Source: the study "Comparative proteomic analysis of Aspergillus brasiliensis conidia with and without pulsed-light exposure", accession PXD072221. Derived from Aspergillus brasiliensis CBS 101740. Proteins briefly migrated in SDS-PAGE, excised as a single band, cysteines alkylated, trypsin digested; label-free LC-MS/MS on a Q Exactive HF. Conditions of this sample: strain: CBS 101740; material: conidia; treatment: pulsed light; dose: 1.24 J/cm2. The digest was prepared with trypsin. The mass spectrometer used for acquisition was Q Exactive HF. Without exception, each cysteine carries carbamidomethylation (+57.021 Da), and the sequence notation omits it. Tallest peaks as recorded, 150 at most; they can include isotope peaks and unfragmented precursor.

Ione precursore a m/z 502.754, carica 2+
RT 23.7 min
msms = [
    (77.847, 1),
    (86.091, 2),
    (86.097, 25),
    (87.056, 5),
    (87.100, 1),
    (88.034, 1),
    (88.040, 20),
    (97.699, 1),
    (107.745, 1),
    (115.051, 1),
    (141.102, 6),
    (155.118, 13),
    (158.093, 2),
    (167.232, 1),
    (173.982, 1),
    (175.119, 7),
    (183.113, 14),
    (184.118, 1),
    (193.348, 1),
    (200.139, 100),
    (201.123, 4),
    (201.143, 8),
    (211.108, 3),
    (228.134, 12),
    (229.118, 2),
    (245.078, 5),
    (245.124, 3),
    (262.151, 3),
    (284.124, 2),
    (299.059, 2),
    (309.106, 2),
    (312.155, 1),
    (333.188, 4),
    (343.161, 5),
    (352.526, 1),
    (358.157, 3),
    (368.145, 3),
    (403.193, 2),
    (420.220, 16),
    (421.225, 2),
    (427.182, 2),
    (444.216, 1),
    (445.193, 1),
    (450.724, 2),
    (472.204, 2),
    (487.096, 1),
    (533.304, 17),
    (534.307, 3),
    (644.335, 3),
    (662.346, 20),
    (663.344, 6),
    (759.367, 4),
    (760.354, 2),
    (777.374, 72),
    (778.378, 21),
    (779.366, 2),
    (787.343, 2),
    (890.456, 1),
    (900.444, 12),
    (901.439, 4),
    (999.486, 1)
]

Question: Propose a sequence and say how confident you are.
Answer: NIDELSASR
Certainty: 99%

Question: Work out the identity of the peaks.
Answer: 175.119 [y1], 262.151 [y2], 333.188 [y3], 420.220 [y4], 533.304 [y5], 662.346 [y6], 777.374 [y7], 890.456 [y8], 228.134 [b2], 343.161 [b3], 472.204 [b4], 158.093 [y1-17], 245.124 [y2-17], 403.193 [y4-17], 644.335 [y6-18], 759.367 [y7-18], 760.354 [y7-17], 211.108 [b2-17], 87.056 [a1], 200.139 [a2], 183.113 [internal LS-18], 201.123 [internal LS], 229.118 [internal ID], 245.078 [internal DE], 445.193 [internal DELS], 86.097 [immonium L/I], 88.040 [immonium D], 87.100 [immonium L/I M+1], 184.118 [internal LS-18 M+1], 201.143 [a2 M+1], 421.225 [y4 M+1], 534.307 [y5 M+1], 663.344 [y6 M+1], 778.378 [y7 M+1]

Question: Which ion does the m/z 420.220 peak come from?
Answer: The peak at m/z 420.220 is assigned to y4, which represents the last 4 residues (SASR), charge 1+.

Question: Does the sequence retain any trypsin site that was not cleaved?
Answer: No missed cleavages.